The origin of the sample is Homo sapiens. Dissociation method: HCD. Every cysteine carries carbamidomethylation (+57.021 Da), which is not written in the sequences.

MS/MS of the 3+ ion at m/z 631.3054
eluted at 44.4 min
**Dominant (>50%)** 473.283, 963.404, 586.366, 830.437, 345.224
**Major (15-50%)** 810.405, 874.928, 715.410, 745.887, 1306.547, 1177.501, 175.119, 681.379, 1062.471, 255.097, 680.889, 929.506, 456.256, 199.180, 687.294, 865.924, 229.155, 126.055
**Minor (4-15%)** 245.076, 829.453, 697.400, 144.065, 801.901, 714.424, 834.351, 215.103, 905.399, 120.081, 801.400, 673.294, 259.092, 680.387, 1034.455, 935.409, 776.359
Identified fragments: 175.119: y1, 345.224: y3, 473.283: y4, 586.366: y5, 714.424: y6, 829.453: y7, 1306.547: b10, 456.256: y4-NH3, 697.400: y6-NH3, 801.400: y13-NH3++, 865.924: y14-NH3++, 120.081: immonium F, 801.901: y13-NH3++ isotope
First choice: (+43.01)-TEEERFEVDQLQGLR - fairly high, 90%
Molecular formula: C79H126N24O30
Theoretical neutral mass: 1890.9072 Da
Precursor mass error: -6.8 ppm
Explained intensity: 39%
From protein: Protein ITPRID2 (ITPRID2, P28290)
Position in protein: 994-1008
Order not shown by the fragments: T1-V8, G13-L14